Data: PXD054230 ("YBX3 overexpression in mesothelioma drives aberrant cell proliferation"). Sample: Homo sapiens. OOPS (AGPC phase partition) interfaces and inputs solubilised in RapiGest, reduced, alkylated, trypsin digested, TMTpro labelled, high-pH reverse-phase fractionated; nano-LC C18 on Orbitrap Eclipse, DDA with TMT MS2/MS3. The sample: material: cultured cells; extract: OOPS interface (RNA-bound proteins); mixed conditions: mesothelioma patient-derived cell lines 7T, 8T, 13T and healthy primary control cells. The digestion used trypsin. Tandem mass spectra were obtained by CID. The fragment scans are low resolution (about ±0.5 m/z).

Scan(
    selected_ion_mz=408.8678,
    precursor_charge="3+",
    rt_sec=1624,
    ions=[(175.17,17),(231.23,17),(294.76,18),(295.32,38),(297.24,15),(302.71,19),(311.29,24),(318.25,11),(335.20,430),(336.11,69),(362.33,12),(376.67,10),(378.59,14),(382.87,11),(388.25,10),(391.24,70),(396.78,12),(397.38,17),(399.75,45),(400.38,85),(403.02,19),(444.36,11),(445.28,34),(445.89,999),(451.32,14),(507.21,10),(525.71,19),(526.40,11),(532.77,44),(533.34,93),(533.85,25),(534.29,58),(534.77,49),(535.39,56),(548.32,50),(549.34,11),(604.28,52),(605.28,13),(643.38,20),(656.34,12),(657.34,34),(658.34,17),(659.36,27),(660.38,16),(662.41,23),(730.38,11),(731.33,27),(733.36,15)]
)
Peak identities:
445.89	b5++
335.20	y2+
311.29	b2++
Peptide call: [TMTpro]-RC[Carbamidomethyl]PGDC[Carbamidomethyl]R [0.98]
Formula: C41[13C]7H82N16[15N]2O15S2
Calculated monoisotopic mass: 1223.5824 Da
Mass error: -0.7 ppm
Cleavages seen: 2 of 6
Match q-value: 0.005
Protein: Tenascin-X (TNXB, P22105)
Residues: 527-533
Taxon: Homo sapiens
Order taken from the database: R1-C2, P3-D5, C6-R7